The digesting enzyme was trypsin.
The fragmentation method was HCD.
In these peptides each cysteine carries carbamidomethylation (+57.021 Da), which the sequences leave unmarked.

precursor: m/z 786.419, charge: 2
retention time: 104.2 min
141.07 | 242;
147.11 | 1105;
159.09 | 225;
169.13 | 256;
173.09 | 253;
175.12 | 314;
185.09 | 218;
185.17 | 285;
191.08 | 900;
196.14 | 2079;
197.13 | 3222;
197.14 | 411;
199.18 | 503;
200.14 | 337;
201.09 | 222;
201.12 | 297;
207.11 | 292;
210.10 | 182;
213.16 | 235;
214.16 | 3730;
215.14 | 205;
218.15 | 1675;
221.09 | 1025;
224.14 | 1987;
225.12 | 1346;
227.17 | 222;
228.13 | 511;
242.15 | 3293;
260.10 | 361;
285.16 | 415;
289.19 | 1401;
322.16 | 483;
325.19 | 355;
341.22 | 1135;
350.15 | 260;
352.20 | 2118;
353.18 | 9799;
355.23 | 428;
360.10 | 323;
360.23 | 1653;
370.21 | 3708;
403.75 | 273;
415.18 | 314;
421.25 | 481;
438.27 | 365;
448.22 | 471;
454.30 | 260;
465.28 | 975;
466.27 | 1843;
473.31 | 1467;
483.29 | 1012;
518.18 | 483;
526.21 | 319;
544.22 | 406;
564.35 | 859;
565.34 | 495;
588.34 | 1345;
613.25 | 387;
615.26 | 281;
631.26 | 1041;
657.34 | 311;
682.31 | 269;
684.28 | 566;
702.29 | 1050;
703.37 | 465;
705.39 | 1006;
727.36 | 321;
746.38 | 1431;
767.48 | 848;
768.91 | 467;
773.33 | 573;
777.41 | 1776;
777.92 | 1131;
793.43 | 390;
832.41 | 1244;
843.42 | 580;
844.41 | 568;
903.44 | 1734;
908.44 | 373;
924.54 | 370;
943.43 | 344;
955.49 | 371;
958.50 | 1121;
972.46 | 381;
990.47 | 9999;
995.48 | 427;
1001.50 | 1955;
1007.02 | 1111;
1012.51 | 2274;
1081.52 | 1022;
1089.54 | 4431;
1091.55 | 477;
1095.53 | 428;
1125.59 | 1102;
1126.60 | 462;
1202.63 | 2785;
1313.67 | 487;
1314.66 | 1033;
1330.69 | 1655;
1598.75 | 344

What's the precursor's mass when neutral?
Result 1570.823 Da; calc: (m/z − 1.00728) × 2.

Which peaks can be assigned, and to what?
ion	m/z
y1	147.11
y2	218.15
y3	289.19
y4	360.23
y5	473.31
y6	588.34
y7	703.37
y8	832.41
y9	903.44
y10	990.47
y11	1089.54
y12	1202.63
y13	1330.69
b2	242.15
b3	370.21
b4	483.29
y2-H2O	200.14
y2-NH3	201.12
y10-H2O	972.46
y13-NH3	1313.67
y13-NH3++	657.34
b2-H2O	224.14
b2-NH3	225.12
b3-H2O	352.20
b3-NH3	353.18
b4-H2O	465.28
b4-NH3	466.27
b5-H2O	564.35
b5-NH3	565.34
b10-H2O	1081.52
a2	214.16
parent-H2O++	777.41
internal-AE-CO	173.09
internal-LV-CO	185.17
internal-AE	201.09
internal-LV	213.16
internal-QLV	341.22
internal-LQL	355.23
internal-EDD	360.10
internal-DDLA	415.18
internal-LQLV	454.30

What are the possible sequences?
{"QLQLVSAEDDLAAAK": "almost certain"}

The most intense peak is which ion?
Identity of m/z 990.47: y10 - the last 10 residues (SAEDDLAAAK), charge 1+.